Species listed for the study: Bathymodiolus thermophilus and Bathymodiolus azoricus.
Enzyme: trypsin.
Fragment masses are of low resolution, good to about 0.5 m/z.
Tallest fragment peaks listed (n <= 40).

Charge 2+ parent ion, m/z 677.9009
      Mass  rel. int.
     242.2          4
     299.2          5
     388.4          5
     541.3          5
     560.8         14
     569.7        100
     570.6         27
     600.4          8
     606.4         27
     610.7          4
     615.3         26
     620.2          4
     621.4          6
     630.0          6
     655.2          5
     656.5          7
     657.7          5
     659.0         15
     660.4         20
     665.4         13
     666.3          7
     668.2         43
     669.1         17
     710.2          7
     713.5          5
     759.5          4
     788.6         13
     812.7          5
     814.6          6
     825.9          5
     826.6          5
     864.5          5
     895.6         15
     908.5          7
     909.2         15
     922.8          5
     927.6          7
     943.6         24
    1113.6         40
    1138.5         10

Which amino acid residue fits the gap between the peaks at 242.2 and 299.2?
Taking the difference yields 57.0, in agreement with glycine (G), residue mass 57.0.

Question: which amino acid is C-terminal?
Residue: lysine (K).

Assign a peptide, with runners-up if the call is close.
{"IQGIETIVLSGPK": "very strong, 99%"}

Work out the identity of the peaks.
y4 (388.4), y6 +VL (600.4), y7 +I (713.5), y8 +T (814.6), y9 +E (943.6), y11 +GI (1113.6), y12²⁺ +Q (621.4), b2 +IQ (242.2), b3 +G (299.2), b5 +IE (541.3), a8 (826.6)

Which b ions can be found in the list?
b2, b3 and b5.